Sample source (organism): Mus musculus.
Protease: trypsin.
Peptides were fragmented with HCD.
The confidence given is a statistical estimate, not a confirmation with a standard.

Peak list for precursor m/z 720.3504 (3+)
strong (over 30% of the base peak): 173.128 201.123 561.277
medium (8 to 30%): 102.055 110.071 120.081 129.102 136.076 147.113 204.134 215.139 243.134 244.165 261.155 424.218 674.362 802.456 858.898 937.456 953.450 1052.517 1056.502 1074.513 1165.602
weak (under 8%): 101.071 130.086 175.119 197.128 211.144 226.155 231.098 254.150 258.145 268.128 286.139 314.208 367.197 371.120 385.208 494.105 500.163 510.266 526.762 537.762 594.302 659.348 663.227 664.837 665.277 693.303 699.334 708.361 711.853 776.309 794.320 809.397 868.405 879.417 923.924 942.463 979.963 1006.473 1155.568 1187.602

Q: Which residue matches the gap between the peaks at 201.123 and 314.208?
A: The step is 113.085; leucine or isoleucine (L/I) has residue mass 113.084 and matches it.

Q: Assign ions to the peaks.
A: 147.113 = y1+ +K | 204.134 = y2+ +G | 261.155 = y3+ +G | 424.218 = y4+ +Y | 561.277 = y5+ +H | 674.362 = y6+ +I | 802.456 = y7+ +K | 953.450 = y8+ +C(triox) | 1052.517 = y9+ +V | 526.762 = y9++ | 1165.602 = y10+ +L | 664.837 = y11++ +Y | 858.898 = y15++ | 979.963 = y17++ +LE | 201.123 = b2+ +SI | 314.208 = b3+ +L | 868.405 = b15++ | 129.102 = y1-H2O+ | 130.086 = y1-NH3+ | 173.128 = a2+ | 215.139 = LE-CO internal | 243.134 = LE internal | 102.055 = immonium E | 110.071 = immonium H | 136.076 = immonium Y

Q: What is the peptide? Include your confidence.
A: SILEGSDEYLVC(triox)KIHYGGK (high, 90%)

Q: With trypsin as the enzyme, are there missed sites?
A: 1 (after K13).